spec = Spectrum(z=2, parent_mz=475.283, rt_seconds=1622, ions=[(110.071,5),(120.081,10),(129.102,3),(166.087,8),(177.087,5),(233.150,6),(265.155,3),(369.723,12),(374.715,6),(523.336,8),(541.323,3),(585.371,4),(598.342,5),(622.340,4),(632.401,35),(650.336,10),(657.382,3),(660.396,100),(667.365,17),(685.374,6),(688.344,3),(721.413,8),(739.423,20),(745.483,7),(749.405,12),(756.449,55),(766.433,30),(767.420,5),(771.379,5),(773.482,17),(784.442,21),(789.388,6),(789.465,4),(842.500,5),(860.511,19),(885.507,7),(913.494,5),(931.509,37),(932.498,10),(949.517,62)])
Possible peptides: {"VVRPAHISA": "99%"}
Modified residues: none | Monoisotopic mass: 948.5505 Da | Intensity explained: 43% | Bond coverage: 4 of 8 | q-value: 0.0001 | Stretches of unproven order: V1-A5
Fragment annotation:
Imm-H: 110.071
y2: 177.087
b5: 523.336
a6: 632.401
b6: 660.396
a7: 745.483
b7-NH3: 756.449
b7: 773.482
b8-H2O: 842.500
b8: 860.511

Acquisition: The sample was sourced from Homo sapiens. Conditions of this sample: material: primary tumor tissue (colon); clinical group: colorectal adenocarcinoma; extract: HLA class I peptides (W6/32 immunoprecipitation). These peptides were analyzed without prior protease digestion. Instrument for these spectra: Orbitrap Ascend.